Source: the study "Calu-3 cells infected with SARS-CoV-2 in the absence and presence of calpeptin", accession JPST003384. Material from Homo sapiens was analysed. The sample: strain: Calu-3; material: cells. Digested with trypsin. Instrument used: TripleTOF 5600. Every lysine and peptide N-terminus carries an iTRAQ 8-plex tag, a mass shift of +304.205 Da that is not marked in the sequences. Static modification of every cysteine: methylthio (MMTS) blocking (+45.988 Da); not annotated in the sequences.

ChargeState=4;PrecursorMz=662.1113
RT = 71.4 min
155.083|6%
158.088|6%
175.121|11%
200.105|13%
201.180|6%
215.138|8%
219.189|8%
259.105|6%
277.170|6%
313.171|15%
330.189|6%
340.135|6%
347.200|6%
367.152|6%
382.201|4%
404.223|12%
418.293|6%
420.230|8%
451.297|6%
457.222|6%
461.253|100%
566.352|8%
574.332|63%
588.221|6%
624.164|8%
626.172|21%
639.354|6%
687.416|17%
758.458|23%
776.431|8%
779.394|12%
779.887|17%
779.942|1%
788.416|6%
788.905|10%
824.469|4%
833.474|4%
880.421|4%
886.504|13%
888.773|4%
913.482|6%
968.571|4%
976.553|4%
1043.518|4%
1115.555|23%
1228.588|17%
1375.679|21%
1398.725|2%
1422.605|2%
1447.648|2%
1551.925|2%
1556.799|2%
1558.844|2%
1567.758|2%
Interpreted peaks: y1+ +R = 175.121, y3+ +TA = 347.200, y4+ +G = 404.223, y5+ +G = 461.253, y6+ +L = 574.332, y7+ +L = 687.416, y8+ +A = 758.458, y9+ +Q = 886.504, b6+ = 913.482, b9+ +SDL = 1228.588, b10+ +F = 1375.679, b12++ +IS = 788.416, b12-H2O++ = 779.394, int AQ = 200.105
Top hit: DGADIHSDLFISIAQALLGGTAR [0.99]
Modified residues: only the fixed ones
Chemical formula: C109[13C]7H189N32[15N]O37
Calculated mass: 2644.4127 Da
Error: +1.3 ppm
Intensity explained: 55%
Cleavages seen: 12 of 22
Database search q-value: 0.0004
Organism: Homo sapiens
Neutral mass: 2644.416 Da
Order taken from the database: D1-H6, S7-L9, I11-S12, I13-A14, T21-A22